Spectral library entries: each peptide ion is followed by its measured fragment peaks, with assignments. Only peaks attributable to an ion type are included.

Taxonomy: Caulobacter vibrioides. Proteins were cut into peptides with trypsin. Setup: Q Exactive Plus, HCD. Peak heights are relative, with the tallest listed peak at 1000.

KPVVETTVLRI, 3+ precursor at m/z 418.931
102.06	350 "immonium E"
169.13	301 "internal PV-CO"
197.13	409 "internal PV"
226.15	97 "b2"
250.68	129 "y4++"
288.20	314 "y2"
325.22	145 "b3"
401.29	1000 "y3"
424.29	116 "b4"
500.36	618 "y4"
553.34	160 "b5"
601.40	153 "y5"
636.37	117 "b6-H2O"
Posterior probability: 0.99

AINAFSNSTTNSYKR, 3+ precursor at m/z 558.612
120.08	431 "immonium F"
136.08	138 "immonium Y"
157.13	1000 "a2"
158.09	251 "y1-NH3"
175.12	223 "y1"
185.13	292 "b2"
186.09	203 "internal NA"
191.12	45 "internal AF-CO"
202.08	43 "internal SN"
207.11	112 "internal FS-CO"
219.11	27 "internal AF"
228.13	43 "internal IN"
235.11	87 "internal FS"
299.17	155 "b3"
333.16	137 "internal NAF"
370.20	26 "b4"
435.23	25 "y7++"
478.74	33 "y8++"
527.26	36 "y9-NH3++"
535.76	30 "y9++"
553.31	69 "y4"
570.77	30 "y10-NH3++"
579.28	193 "y10++"
652.82	132 "y11++"
667.35	90 "y5"
688.33	40 "y12++"
745.36	83 "y13++"
768.39	161 "y6"
869.45	113 "y7"
956.48	188 "y8"
1070.52	131 "y9"
1140.53	41 "y10-NH3"
1157.55	219 "y10"
1304.63	36 "y11"
Posterior probability: 0.99

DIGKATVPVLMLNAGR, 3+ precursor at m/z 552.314
158.09	100 "y1-NH3"
169.13	451 "internal VP-CO"
175.12	152 "y1"
186.12	103 "internal GK"
197.13	327 "internal VP"
201.12	371 "a2"
215.11	33 "y2-NH3"
217.14	250 "internal LM-CO"
228.13	36 "internal LN"
229.12	114 "b2"
232.14	28 "y2"
245.13	89 "internal LM"
254.15	40 "internal ATV-H2O"
272.16	34 "internal ATV"
303.18	206 "y3"
310.21	98 "internal PVL"
359.17	47 "internal MLN"
382.72	43 "b8-H2O++"
391.72	147 "b8++"
400.19	127 "y4-NH3"
414.23	43 "b4"
417.22	689 "y4"
457.28	99 "a5"
467.26	49 "b5-H2O"
485.27	47 "b5"
530.30	880 "y5"
568.31	53 "b6-H2O"
586.32	51 "b6"
661.35	1000 "y6"
667.38	166 "b7-H2O"
685.39	625 "b7"
764.42	30 "b8-H2O"
774.43	779 "y7"
863.50	100 "b9-H2O"
873.50	118 "y8"
881.51	268 "b9"
970.55	117 "y9"
Posterior probability: 0.99

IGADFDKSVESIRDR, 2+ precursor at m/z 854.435
157.11	34 "y1-H2O"
171.11	41 "b2"
175.12	1000 "y1"
290.14	63 "y2"
357.18	40 "b4"
536.30	61 "y9-H2O++"
545.30	957 "y9++"
619.27	73 "b6"
629.33	43 "y5-NH3"
646.36	45 "y5"
667.84	56 "y11-NH3++"
676.35	591 "y11++"
797.89	65 "y14++"
845.43	467 "precursor-H2O++"
845.93	649 "precursor-NH3++"
944.48	57 "y8-NH3"
961.51	45 "y8"
1089.60	50 "y9"
1533.75	380 "b14"
Posterior probability: 0.99